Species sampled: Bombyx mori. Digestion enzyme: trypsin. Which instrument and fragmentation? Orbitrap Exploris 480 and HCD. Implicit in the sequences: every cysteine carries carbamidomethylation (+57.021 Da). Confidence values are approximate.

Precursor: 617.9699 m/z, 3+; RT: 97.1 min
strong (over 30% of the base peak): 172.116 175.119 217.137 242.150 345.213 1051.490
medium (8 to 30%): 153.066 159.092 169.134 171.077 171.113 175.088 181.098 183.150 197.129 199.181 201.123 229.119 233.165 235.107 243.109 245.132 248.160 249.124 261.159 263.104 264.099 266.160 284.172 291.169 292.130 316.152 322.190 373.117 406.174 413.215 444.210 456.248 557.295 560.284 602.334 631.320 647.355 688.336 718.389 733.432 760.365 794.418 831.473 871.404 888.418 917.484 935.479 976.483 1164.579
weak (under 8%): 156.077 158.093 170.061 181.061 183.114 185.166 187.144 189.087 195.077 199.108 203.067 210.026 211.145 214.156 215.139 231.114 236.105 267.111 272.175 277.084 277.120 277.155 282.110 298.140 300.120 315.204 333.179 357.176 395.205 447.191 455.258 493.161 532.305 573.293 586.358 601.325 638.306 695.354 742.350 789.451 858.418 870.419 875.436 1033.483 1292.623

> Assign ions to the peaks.
217.137  a2
245.132  b2
266.160  y2-18
284.172  y2
298.140  int LSD-18
316.152  int LSD
357.176  int DLQ
395.205  y3-18
413.215  y3
444.210  int SDLQ
447.191  b4
631.320  y5
638.306  y10-17^2
688.336  b6
742.350  y6-18
760.365  y6
870.419  y7-18
871.404  y7-17
888.418  y7
1033.483  y8-18
1051.490  y8
1164.579  y9
1292.623  b11

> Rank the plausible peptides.
MLSDLQIYQEAFEHK
Confidence in the match: high, 99%